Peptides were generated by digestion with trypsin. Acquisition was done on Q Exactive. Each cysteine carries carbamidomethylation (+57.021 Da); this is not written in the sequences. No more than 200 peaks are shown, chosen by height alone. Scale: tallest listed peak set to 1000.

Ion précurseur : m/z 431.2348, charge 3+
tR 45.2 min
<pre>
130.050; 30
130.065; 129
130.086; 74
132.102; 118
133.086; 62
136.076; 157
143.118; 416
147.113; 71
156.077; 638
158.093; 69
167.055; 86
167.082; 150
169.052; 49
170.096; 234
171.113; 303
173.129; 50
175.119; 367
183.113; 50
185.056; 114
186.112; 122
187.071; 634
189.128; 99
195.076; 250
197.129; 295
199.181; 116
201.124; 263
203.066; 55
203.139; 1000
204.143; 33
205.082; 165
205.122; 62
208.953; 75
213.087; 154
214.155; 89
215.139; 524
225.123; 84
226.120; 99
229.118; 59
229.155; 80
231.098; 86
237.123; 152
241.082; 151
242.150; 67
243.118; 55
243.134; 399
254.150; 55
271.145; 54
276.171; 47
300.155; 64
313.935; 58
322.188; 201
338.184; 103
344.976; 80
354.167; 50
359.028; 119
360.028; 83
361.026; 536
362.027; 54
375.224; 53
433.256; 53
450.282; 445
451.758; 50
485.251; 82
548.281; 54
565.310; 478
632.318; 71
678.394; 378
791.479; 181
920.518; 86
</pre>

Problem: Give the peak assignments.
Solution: {"175.12": "y1", "322.19": "y2", "450.28": "y3", "565.31": "y4", "678.39": "y5", "791.48": "y6", "920.52": "y7", "158.09": "y1-NH3", "433.26": "y3-NH3", "548.28": "y4-NH3", "451.76": "y7-H2O++", "241.08": "b2-H2O", "354.17": "b3-H2O", "231.10": "a2"}

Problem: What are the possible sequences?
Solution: EELELLDKFR
Assignment confidence: near certain, 99%
Not ruled out: none found